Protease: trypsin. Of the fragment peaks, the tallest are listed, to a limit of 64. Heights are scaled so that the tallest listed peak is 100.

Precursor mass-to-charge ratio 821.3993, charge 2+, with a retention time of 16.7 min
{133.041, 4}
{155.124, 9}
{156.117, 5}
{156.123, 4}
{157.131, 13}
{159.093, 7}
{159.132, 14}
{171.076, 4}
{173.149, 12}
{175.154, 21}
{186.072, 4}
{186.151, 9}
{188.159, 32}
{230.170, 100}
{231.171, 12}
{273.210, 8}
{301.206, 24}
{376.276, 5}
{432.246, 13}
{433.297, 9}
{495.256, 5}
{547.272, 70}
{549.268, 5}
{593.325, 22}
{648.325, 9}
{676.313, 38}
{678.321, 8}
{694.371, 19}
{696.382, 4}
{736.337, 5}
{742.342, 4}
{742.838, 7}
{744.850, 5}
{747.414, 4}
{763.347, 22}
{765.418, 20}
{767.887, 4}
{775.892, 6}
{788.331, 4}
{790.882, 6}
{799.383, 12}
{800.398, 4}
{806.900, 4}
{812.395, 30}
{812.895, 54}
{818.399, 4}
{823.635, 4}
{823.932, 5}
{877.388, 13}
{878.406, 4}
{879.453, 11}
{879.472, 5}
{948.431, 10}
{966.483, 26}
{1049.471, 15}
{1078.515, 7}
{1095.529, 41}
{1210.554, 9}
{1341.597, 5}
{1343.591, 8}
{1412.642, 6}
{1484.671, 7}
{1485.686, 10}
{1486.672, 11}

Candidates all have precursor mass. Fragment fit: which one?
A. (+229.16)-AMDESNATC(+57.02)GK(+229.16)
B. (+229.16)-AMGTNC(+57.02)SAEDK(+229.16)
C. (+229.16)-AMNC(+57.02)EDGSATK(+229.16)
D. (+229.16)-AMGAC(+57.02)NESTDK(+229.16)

Candidate A: (+229.16)-AMDESNATC(+57.02)GK(+229.16). Matched b and y ion counts: 18 for A, 5 for B, 5 for C and 5 for D.

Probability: 99%
Fragment ions:
- 230.170: cleaved tag
- 547.272: b3
- 812.895: prec-17^2
- 1095.529: y8
- 676.313: b4
- 812.395: prec-18^2
- 966.483: y7
- 301.206: b1
- 763.347: b5
- 593.325: y3
- 765.418: y5
- 694.371: y4
- 1049.471: b8
- 877.388: b6
- 432.246: b2
- 231.171: cleaved tag+i
- 879.453: y6
- 948.431: b7
- 1210.554: y9
- 433.297: y2
- 648.325: a4
- 273.210: a1
- 1341.597: y10
- 376.276: y1
- 133.041: imm C(cam)